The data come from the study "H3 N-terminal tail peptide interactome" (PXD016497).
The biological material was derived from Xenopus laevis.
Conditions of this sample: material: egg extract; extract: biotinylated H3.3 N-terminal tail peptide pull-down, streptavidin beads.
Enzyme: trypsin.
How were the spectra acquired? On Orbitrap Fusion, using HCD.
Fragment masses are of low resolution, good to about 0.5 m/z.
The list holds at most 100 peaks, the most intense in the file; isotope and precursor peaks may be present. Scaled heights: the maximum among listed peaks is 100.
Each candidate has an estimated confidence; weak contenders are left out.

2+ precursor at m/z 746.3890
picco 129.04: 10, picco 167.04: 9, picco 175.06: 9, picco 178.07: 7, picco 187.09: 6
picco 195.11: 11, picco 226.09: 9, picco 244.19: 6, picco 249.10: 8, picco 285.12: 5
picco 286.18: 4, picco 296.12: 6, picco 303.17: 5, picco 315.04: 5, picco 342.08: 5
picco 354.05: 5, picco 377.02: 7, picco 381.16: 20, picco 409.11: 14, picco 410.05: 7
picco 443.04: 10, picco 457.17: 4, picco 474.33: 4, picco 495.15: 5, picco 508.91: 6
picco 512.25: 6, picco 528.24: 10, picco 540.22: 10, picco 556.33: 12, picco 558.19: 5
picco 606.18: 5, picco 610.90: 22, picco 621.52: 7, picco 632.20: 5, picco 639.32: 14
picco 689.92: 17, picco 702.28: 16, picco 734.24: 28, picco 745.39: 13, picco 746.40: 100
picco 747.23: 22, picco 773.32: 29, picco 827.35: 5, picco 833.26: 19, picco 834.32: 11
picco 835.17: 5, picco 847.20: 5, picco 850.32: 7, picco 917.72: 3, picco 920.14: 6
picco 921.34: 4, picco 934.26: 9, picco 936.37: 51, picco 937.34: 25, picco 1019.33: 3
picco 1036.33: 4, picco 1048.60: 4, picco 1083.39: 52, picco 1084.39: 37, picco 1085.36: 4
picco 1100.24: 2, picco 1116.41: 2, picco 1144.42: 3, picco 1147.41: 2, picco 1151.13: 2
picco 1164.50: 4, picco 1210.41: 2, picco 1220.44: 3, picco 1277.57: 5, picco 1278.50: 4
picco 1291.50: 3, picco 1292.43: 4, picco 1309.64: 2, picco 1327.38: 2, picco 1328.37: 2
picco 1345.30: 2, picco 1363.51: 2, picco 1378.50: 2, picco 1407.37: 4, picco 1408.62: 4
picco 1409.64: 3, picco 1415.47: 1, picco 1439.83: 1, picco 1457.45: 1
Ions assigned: 175.06 y1+, 187.09 a2+, 244.19 a3+, 285.12 y2-H2O+, 303.17 y2+, 381.16 a4+, 409.11 b4+, 528.24 a5+, 556.33 b5+, 610.90 y10++, 639.32 y11++, 689.92 y12++, 702.28 y6+, 773.32 y7+, 936.37 y8+, 937.34 y8+ M+1, 1083.39 y9+, 1084.39 y9+ M+1, 1220.44 y10+, 1277.57 y11+, 1278.50 y11+ M+1, 1378.50 y12+
Assignment: ITGHFYASQLAQR
Probability correct: 0.99
Precursor error: +0.3 ppm
Matched intensity: 44%
Bonds covered: 9 of 12
Neutral mass: 1490.763 Da
Residues the ladder does not order: S8-A11